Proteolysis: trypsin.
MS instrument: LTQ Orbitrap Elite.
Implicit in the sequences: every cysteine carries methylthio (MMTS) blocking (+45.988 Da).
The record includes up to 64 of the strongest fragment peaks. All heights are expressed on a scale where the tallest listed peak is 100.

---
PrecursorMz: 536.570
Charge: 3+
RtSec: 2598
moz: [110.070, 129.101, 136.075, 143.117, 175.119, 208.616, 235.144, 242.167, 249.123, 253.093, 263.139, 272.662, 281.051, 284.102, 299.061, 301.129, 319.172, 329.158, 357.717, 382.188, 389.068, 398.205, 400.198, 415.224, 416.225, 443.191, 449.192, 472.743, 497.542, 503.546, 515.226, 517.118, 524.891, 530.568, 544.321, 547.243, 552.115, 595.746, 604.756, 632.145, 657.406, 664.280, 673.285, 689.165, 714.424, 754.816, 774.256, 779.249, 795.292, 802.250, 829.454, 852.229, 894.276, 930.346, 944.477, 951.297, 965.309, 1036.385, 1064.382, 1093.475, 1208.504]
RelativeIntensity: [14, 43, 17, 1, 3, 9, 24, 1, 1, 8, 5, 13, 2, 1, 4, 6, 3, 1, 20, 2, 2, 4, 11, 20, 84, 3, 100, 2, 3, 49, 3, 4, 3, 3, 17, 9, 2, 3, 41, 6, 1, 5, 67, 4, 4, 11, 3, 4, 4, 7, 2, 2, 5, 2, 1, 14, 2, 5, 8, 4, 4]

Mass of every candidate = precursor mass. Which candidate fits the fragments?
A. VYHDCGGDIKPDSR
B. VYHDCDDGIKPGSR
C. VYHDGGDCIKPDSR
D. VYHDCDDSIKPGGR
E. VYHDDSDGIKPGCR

Answer: B
Matched b and y ions per candidate: 12 for A, 25 for B, 10 for C, 18 for D and 10 for E.

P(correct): 99%
Peak identities:
110.070: Imm-H
136.075: Imm-Y
175.119: y1
208.616: y4^2
235.144: a2
253.093: HD internal
263.139: b2
272.662: y5^2
301.129: YH internal
319.172: y3
357.717: y7^2
382.188: b3-18
400.198: b3
416.225: y4
449.192: y12^3
472.743: y9^2
503.546: y13^3
515.226: b4
517.118: HDCD internal
530.568: prec-18^3
544.321: y5
547.243: y10^2
595.746: y11-18^2
604.756: y11^2
657.406: y6
664.280: y12-18^2
673.285: y12^2
714.424: y7
754.816: y13^2
779.249: b6
829.454: y8
894.276: b7
944.477: y9
951.297: b8
1036.385: a9
1064.382: b9
1093.475: y10
1208.504: y11